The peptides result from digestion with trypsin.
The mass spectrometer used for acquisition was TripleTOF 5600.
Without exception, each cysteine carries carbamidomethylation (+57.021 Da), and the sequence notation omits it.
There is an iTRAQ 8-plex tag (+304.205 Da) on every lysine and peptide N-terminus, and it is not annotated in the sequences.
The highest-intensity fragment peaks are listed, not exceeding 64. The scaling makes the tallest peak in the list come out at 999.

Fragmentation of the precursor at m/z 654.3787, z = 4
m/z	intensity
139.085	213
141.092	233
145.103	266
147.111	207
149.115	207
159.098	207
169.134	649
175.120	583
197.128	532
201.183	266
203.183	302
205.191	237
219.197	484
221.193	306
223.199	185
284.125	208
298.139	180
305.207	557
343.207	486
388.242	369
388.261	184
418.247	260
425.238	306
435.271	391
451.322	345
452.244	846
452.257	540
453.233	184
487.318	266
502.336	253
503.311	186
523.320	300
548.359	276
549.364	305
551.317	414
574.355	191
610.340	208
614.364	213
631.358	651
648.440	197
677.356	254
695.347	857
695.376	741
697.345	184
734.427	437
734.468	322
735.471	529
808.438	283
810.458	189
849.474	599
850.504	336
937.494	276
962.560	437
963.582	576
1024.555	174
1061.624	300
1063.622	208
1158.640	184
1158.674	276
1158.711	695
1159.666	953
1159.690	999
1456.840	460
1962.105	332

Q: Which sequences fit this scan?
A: M[+15.9949]VSGLESKPVLDSVLFLR
Reliability: 99%
Next best: none found

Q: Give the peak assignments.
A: [(452.24, "b1"), (695.38, "b4"), (849.47, "y7"), (175.12, "y1"), (1456.84, "b8"), (962.56, "y8"), (551.32, "b2"), (435.27, "y3"), (734.47, "y6"), (425.24, "y7²⁺"), (523.32, "a2"), (1061.62, "y9"), (808.44, "b5"), (548.36, "y4"), (937.49, "b6"), (1158.67, "y10"), (487.32, "b2-CH4SO"), (418.25, "y3-NH3"), (677.36, "b4-H2O")]

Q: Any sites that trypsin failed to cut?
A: No, none.

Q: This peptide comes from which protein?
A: Thromboxane-A synthase (TBXAS1, A0ABI7ZED7), residues 112 to 129.

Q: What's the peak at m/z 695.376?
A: m/z: 695.376 | Ion: b4 | Description: the first 4 residues (MVSG), charge 1+

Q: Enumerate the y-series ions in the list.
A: y1, y3, y4, y6, y7, y8, y9 and y10.